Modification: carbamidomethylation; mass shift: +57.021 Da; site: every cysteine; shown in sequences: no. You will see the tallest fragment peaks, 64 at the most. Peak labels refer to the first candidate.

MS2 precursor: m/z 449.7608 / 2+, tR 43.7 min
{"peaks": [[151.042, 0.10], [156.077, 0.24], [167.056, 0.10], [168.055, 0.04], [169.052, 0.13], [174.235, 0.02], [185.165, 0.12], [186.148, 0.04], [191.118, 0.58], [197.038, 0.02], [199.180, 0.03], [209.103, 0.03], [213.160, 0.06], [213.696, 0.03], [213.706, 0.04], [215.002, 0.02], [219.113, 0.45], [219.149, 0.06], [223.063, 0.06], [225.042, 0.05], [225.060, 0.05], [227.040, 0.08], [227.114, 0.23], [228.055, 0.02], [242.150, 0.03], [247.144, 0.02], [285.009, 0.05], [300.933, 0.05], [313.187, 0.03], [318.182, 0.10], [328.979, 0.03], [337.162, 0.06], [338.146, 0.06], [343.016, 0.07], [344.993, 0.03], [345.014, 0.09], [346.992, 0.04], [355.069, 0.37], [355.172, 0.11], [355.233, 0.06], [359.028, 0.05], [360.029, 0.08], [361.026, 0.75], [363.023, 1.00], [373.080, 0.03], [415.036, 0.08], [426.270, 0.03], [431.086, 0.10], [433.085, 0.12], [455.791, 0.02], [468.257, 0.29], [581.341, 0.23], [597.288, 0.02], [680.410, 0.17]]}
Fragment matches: y1 +H 156.077, y2 +A 227.114, y3 +Q 355.172, y4 +L 468.257, y5 +L 581.341, y6 +V 680.410, b2 +AF 219.113, b3 +V 318.182, y2-H2O 209.103, y3-H2O 337.162, y3-NH3 338.146, a2 191.118, internal-LQA 313.187, internal-LLQ 355.233, internal-LLQA 426.270
Putative IDs:
1. AFVLLQAH	firm, 99%
Mods: none
Molecular formula: C43H67N11O10
Calculated monoisotopic mass: 897.5072 Da
Precursor error: -0.2 ppm
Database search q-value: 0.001
Cleavage: one end was not made by the enzyme

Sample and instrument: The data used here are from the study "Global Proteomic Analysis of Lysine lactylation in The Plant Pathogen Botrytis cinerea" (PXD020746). Recorded for this sample: organism: Botrytis cinerea; strain: B05.10; material: mycelium; genotype: wild type; medium: YEPD; extract: anti-lactyllysine enriched tryptic peptides. Digested with trypsin. MS2 spectra: HCD, acquired on Q Exactive HF.